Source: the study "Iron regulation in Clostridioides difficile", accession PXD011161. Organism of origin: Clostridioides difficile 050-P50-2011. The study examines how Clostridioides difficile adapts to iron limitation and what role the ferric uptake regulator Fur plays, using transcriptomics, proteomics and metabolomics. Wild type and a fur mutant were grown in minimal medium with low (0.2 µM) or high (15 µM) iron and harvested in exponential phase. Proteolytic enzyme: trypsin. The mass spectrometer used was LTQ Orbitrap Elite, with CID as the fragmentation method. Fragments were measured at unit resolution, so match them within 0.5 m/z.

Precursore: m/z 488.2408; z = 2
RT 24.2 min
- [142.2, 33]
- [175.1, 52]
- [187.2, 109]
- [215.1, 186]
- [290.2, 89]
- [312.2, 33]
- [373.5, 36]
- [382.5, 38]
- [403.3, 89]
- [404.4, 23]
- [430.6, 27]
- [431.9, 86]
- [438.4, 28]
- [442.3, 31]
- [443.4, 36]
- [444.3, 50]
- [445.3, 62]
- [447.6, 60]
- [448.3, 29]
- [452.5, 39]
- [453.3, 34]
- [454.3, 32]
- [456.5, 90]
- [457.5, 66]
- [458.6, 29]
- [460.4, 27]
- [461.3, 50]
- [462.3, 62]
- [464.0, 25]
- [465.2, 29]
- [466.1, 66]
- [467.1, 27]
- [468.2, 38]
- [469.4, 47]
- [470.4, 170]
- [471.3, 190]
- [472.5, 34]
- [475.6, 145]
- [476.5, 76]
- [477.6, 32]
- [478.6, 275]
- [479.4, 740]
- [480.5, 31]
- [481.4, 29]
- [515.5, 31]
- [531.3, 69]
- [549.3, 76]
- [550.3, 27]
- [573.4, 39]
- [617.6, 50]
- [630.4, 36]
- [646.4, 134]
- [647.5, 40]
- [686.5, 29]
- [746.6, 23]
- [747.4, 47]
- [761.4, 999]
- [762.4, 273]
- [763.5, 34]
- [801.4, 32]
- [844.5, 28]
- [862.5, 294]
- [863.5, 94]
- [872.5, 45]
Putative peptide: ITDDQIDR (almost certain, 99%)
PTMs: none
Calculated mass: 974.4669 Da
Matched intensity: 60%
Bonds covered: 7 of 7
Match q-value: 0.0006
Neutral mass: 974.467 Da
Residues whose order the peaks leave open: none
Fragment assignments:
ion	m/z
y1	175.1
y2	290.2
y3	403.3
y4	531.3
y5	646.4
y6	761.4
y7	862.5
y7²⁺	431.9
b2	215.1
b4	445.3
b5	573.4
b6	686.5
b7	801.4
y7-H2O	844.5
b3-H2O	312.2
a2	187.2
prec-H2O²⁺	479.4
y3+i	404.4
y5+i	647.5
y6+i	762.4
y7+i	863.5